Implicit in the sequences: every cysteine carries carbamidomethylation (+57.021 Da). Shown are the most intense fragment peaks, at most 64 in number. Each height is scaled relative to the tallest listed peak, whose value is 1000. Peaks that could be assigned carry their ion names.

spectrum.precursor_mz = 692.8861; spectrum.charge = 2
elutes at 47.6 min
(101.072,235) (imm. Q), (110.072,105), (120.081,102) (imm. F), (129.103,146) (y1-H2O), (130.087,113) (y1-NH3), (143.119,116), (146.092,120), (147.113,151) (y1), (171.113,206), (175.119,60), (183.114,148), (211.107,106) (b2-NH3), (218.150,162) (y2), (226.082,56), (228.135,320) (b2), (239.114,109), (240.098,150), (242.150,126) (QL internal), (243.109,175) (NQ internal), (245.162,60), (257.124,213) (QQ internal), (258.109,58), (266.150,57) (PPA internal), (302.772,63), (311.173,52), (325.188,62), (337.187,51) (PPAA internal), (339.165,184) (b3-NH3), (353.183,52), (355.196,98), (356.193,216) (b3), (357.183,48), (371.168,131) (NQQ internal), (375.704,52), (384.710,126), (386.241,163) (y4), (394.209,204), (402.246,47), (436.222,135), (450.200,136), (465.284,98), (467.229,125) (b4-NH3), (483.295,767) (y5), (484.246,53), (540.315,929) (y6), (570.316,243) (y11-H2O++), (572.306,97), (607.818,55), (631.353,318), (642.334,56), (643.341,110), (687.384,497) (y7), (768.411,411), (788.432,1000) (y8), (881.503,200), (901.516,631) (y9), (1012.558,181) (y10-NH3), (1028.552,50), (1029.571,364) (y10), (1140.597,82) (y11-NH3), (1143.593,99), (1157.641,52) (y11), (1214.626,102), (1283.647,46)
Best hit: LNQQLTFGPPAAK 99%
PTMs: none | Elemental formula: C63H101N17O18 | Calculated mass: 1383.7510 Da | Explained intensity: 66% | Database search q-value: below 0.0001 | From protein: Delta-1-pyrroline-5-carboxylate synthase (P5CS, Q9VNW6) | Organism: Drosophila melanogaster | Neutral mass: 1383.758 Da | Order not shown by the fragments: L1-N2, P10-A11

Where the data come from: Sample origin: Drosophila melanogaster. Sample details: material: flight muscle. Proteins were subjected to digestion with trypsin. Run on Q Exactive HF, fragmented with HCD.